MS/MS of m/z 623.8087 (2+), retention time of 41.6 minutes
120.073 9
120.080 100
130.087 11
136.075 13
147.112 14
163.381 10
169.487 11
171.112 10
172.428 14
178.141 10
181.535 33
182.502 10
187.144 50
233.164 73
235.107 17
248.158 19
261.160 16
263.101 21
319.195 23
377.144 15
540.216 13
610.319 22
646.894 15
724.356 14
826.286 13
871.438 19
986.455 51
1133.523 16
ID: IFDFNYQATK
Certainty: secure
Modifications: none; Elemental formula: C59H83N13O17; Calculated mass: 1245.6030 Da; Mass error: -0.1 ppm; Measured neutral mass: 1245.603 Da; Residues whose order the peaks leave open: Y6-Q7
Peak identities: F immonium = 120.080 | a2 = 233.164 | y8 = 986.455 | y3 = 319.195 | y5 = 610.319 | int(FD) = 263.101 | y2 = 248.158 | y7 = 871.438 | int(FD-CO) = 235.107 | y9 = 1133.523 | b2 = 261.160 | int(DFN) = 377.144 | y6 = 724.356 | y1 = 147.112 | Y immonium = 136.075 | y1-NH3 = 130.087

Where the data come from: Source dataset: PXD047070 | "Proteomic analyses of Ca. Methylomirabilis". Sample source (organism): Methylomirabilis (SeqCode). Experimental condition: treatment: methane-dependent complete denitrification; method: LC-MS/MS data-dependent acquisition. Proteins were cut into peptides with trypsin. Peptides were fragmented with HCD.